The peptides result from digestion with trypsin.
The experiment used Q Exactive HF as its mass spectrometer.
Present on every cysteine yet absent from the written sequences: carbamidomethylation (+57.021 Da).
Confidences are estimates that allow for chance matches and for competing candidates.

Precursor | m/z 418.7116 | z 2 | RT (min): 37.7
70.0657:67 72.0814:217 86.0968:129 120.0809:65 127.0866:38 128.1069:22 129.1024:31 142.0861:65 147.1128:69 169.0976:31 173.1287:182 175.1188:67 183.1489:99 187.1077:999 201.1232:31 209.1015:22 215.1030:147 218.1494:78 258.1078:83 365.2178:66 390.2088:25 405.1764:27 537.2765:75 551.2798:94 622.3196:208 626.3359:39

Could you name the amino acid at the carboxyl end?
Lysine (K).

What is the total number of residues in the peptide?
Number of residues: 8.

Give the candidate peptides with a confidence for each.
DVAGEFAK
Match confidence: confident, 99%

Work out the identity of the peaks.
imm. V (72.0814) | imm. F (120.0809) | y1-H2O (129.1024) | y1 (147.1128) | a2 (187.1077) | y2-NH3 (201.1232) | b2 (215.1030) | y2 (218.1494) | internal AGE (258.1078) | y3 (365.2178) | internal AGEF (405.1764) | y5 (551.2798) | y6 (622.3196)

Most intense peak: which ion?
m/z 187.1077 represents a2, namely the first 2 residues (DV), charge 1+, minus CO.

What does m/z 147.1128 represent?
The ion observed at m/z 147.1128 is y1. It represents the last residue (K), charge 1+.

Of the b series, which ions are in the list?
b2.